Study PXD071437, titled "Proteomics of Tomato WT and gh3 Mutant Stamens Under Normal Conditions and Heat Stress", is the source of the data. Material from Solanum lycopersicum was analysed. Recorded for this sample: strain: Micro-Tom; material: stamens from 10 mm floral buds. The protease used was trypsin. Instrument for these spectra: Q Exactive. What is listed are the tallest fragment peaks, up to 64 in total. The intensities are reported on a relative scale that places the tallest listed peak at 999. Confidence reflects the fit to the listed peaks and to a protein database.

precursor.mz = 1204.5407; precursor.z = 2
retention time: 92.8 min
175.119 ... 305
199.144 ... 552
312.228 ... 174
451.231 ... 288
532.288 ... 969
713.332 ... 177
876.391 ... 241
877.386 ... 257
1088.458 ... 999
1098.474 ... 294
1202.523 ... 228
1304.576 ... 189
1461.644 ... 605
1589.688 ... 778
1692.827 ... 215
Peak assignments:
175.119,y1
451.231,y3
713.332,y5
876.391,y6
1202.523,y9
1461.644,y12
1589.688,y14
199.144,b2
312.228,b3
Assignment: VVLFDNMGAGTTNPDYFDFER (90%)
PTMs: none
Calculated monoisotopic mass: 2407.0791 Da
Error: -5.1 ppm
Matched intensity: 53%
Bond coverage: 9 of 20
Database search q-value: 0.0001
Residues the ladder does not order: F4-M7, G8-A9, G10-T12, N13-D15, F17-D18, F19-E20